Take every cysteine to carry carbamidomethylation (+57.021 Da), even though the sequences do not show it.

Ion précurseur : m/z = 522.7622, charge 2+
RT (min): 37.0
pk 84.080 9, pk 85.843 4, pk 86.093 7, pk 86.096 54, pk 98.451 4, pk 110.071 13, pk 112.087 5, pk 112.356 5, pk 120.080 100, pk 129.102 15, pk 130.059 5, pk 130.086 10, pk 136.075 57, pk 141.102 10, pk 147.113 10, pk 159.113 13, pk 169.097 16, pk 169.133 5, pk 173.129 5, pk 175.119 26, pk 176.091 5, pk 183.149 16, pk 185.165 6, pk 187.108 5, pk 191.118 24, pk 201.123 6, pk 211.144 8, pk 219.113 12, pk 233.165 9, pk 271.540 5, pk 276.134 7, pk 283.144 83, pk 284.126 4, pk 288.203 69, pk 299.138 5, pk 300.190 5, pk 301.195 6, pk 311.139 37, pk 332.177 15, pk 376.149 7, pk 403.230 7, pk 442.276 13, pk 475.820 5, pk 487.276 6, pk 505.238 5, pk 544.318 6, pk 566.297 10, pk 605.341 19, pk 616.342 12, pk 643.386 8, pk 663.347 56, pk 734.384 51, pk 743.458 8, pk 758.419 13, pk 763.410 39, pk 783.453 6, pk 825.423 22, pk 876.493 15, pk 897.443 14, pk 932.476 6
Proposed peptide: FYAPYDIR - secure
Modified residues: none | Elemental formula: C51H69N11O13 | Monoisotopic mass: 1043.5076 Da | Mass error: +2.1 ppm | Explained intensity: 60% | Bond coverage: 7 of 7 | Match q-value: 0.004 | Measured neutral mass: 1043.510 Da | Cleavage: one end was not made by the enzyme | Residues whose order the peaks leave open: none
Fragment annotation: 86.10 imm. L/I; 112.09 imm. R-NH3; 120.08 imm. F; 136.08 imm. Y; 141.10 int(AP-CO); 169.10 int(AP); 175.12 y1; 283.14 a2; 288.20 y2; 311.14 b2; 332.18 y5²⁺; 376.15 int(PYD); 403.23 y3; 566.30 y4; 663.35 y5; 734.38 y6; 897.44 y7

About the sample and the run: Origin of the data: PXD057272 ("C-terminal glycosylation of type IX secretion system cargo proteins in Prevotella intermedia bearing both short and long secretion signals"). The sample derives from Prevotella intermedia ATCC 25611 = DSM 20706. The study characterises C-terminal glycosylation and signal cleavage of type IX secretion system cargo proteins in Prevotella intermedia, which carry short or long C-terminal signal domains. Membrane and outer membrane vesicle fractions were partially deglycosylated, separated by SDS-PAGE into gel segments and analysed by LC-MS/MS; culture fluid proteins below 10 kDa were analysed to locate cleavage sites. Conditions of this sample: strain: ATCC 25611; medium: brain-heart infusion and tryptic soy broth with hemin, vitamin K and cysteine; time: 24 h growth. The digestion used trypsin. Recorded on Orbitrap Fusion Lumos.